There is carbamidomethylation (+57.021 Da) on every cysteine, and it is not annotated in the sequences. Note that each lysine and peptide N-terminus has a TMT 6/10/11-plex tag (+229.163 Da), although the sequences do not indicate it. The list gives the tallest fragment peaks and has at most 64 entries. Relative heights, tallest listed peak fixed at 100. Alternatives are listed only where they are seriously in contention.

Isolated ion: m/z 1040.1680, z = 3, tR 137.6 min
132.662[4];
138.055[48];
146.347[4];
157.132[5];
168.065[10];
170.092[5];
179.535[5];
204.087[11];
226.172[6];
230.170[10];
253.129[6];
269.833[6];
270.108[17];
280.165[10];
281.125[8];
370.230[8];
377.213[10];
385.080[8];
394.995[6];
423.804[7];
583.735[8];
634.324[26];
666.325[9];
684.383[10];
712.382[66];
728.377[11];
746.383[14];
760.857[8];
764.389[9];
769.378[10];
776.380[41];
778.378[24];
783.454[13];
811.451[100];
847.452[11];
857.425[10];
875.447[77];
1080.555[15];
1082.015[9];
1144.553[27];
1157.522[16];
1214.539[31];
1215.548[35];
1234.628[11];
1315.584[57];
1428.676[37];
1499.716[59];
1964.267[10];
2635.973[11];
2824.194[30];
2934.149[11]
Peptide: M(ox)GPSSAVPGDSM(ox)QLAITGGNEEGFFTTR
Confidence: high, 90%
Alternative assignments: n/a
Modified residues: oxidation on M1 and oxidation on M12
Protein: Isoform C of Fibulin-1 (FBLN1, P23142-4)
Taxon: Homo sapiens
Neutral mass: 3117.482 Da
Residues the ladder does not order: G2-A6, P8-D10, S11-L14, G19-E21, G23-R28
Marked peaks:
132.662[4] "?";
138.055[48] "?";
146.347[4] "?";
157.132[5] "?";
168.065[10] "?";
170.092[5] "?";
179.535[5] "?";
204.087[11] "?";
226.172[6] "?";
230.170[10] "tag ion";
253.129[6] "?";
269.833[6] "?";
270.108[17] "int. PGD";
280.165[10] "?";
281.125[8] "?";
370.230[8] "b2-CH4SO";
377.213[10] "b1";
385.080[8] "?";
394.995[6] "?";
423.804[7] "?";
583.735[8] "?";
634.324[26] "?";
666.325[9] "?";
684.383[10] "?";
712.382[66] "b6-CH4SO";
728.377[11] "y6";
746.383[14] "?";
760.857[8] "?";
764.389[9] "?";
769.378[10] "?";
776.380[41] "b6";
778.378[24] "?";
783.454[13] "?";
811.451[100] "b7-CH4SO";
847.452[11] "a7";
857.425[10] "y7";
875.447[77] "b7";
1080.555[15] "b10-CH4SO";
1082.015[9] "?";
1144.553[27] "b10";
1157.522[16] "y10";
1214.539[31] "y11";
1215.548[35] "y11 isotope";
1234.628[11] "?";
1315.584[57] "y12";
1428.676[37] "y13";
1499.716[59] "y14";
1964.267[10] "?";
2635.973[11] "?";
2824.194[30] "?";
2934.149[11] "?"

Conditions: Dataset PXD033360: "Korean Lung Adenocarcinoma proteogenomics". Organism(s): Homo sapiens. The sample: material: lung tissue; clinical group: never-smoker lung adenocarcinoma without EGFR or ALK alteration; extract: tryptic peptides, high-pH reversed-phase fraction, global proteome; fraction: 6. Proteolysis: trypsin. These are HCD spectra acquired on Q Exactive.